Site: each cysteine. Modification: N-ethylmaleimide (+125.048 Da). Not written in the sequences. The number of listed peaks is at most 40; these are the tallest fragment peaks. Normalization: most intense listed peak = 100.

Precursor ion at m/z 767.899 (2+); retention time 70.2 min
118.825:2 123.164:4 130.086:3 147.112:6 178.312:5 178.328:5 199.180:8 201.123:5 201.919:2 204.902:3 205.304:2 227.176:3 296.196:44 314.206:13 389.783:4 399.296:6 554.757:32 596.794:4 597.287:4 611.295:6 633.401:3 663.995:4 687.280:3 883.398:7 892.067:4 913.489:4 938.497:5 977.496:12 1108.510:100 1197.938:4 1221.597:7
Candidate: LSIIPQDSQMFAGK
Est. probability: 0.90
Molecular formula: C68H111N17O21S; Explained intensity: 76%; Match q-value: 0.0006; Stretches of unproven order: L1-S2, P5-Q6, D7-G13
Fragment matches: 147.112 [y1] | 883.398 [y8] | 1108.510 [y10] | 554.757 [y10²⁺] | 1221.597 [y11] | 611.295 [y11²⁺] | 201.123 [b2] | 314.206 [b3] | 130.086 [y1-NH3] | 296.196 [b3-H2O] | 199.180 [int. II-CO] | 227.176 [int. II] | 687.280 [int. PQDSQM]

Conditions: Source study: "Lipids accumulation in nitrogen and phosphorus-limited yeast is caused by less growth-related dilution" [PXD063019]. Species in the dataset: Yarrowia lipolytica and Rhodotorula toruloides. Enzyme used for proteolysis: trypsin. Which fragmentation method? HCD.